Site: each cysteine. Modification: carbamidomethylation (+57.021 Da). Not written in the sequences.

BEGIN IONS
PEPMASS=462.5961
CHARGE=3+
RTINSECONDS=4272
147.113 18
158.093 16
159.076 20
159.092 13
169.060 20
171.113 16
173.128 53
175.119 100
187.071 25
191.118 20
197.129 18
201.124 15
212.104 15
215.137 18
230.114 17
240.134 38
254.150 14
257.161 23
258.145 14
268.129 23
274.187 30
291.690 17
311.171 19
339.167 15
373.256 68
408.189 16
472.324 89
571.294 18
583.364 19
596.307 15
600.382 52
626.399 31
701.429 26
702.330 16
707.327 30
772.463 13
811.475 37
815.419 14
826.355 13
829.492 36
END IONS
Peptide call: EGVASLGATQVVVR
Estimated confidence: secure, 99%
Formula: C59H104N18O20
Calculated monoisotopic mass: 1384.7674 Da
Matched intensity: 69%
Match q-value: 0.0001
Protein's organism: Cupriavidus metallidurans
Order not fixed by the main ion series: E1-G2, V3-L6
Ion assignments: [(158.093, "y1-NH3"), (159.076, "a2"), (169.060, "b2-H2O"), (171.113, "internal VA"), (173.128, "internal SL-CO"), (175.119, "y1"), (187.071, "b2"), (201.124, "internal SL"), (212.104, "internal TQ-H2O"), (230.114, "internal TQ"), (257.161, "y2-NH3"), (258.145, "a3"), (268.129, "b3-H2O"), (274.187, "y2"), (339.167, "b4-H2O"), (373.256, "y3"), (472.324, "y4"), (596.307, "b7-H2O"), (600.382, "y5"), (701.429, "y6"), (772.463, "y7"), (811.475, "y8-H2O"), (829.492, "y8")]

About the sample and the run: Species: Cupriavidus metallidurans CH34. Sample details: medium: Tris-buffered mineral salt medium with sodium gluconate. The protease used was trypsin. MS instrument: Orbitrap Exploris 480 | fragmentation: HCD.